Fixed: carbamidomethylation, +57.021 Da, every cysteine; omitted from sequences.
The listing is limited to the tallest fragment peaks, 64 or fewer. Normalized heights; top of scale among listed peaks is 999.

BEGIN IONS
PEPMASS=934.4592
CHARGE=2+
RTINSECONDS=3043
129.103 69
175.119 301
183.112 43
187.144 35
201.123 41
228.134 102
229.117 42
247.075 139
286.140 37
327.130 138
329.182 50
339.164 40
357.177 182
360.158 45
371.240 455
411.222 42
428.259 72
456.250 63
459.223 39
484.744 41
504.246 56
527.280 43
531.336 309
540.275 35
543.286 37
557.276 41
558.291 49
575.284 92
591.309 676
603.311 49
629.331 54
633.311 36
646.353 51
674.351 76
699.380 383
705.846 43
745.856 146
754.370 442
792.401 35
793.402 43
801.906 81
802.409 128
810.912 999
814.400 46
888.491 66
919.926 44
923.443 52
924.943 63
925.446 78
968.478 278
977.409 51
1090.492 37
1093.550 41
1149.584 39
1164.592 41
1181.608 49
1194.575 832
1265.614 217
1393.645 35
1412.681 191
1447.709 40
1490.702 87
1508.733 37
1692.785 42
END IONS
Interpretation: AGVEVFAPEPGN[+0.9840]GVGDPVR, almost certain, 99%
Calculated mass: 1866.9112 Da
Mass error: -3.9 ppm
Intensity explained: 45%
Bond coverage: 11 of 18
Protein's organism: Frankia alni
Precursor neutral mass: 1866.904 Da
What each peak is: 175.119 (y1), 201.123 (internal-VE-CO), 228.134 (b3), 229.117 (internal-VE), 286.140 (internal-GVE), 327.130 (internal-PGN[+0.9840]G), 329.182 (a4), 339.164 (b4-H2O), 357.177 (b4), 371.240 (y3), 456.250 (b5), 484.744 (y10^2+), 543.286 (y5), 603.311 (b6), 633.311 (y13^2+), 646.353 (a7), 674.351 (b7), 699.380 (y7), 814.400 (y8), 968.478 (y10), 1194.575 (y12), 1265.614 (y13), 1412.681 (y14)

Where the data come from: In terms of species, the sample is from Frankia alni ACN14a. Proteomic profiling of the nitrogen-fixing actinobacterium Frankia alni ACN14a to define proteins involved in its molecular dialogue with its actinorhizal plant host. Recorded for this sample: strain: ACN14a. enzyme=trypsin. Spectra from Q Exactive.